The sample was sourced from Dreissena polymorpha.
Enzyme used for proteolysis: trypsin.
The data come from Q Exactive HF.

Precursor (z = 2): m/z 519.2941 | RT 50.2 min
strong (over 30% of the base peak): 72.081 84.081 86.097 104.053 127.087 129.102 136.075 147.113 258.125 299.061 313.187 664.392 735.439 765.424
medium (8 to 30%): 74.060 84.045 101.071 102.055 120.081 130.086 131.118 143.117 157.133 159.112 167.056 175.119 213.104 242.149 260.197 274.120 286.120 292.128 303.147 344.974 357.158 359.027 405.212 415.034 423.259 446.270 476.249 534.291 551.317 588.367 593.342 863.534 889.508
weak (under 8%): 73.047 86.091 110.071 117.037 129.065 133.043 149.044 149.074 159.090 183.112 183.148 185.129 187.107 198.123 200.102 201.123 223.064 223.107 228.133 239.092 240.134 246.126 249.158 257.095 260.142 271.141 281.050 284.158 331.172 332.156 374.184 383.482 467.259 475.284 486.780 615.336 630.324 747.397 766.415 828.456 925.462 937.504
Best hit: MK[Carbamyl]ALQYIK - fairly high, 85%; else [Carbamyl]-MKALQYIK - very low, 5%
Same sequence; the site is what is uncertain.
Modified residues: carbamylation on K2
Formula: C47H80N12O12S
Monoisotopic mass: 1036.5739 Da
Intensity explained: 59%
Stretches of unproven order: M1-K2
Ions assigned for the first candidate:
- 147.113: y1+
- 260.197: y2+
- 423.259: y3+
- 551.317: y4+
- 664.392: y5+
- 735.439: y6+
- 303.147: b2+
- 374.184: b3+
- 615.336: b5+
- 129.102: y1-H2O+
- 130.086: y1-NH3+
- 534.291: y4-NH3+
- 889.508: y7-NH3+
- 286.120: b2-NH3+
- 357.158: b3-NH3+
- 313.187: internal ALQ
- 405.212: internal LQY
- 476.249: internal ALQY
- 84.045: imm(Q-NH3)
- 84.081: imm(K-NH3)
- 86.097: imm(L/I)
- 101.071: imm(Q)
- 104.053: imm(M)
- 136.075: imm(Y)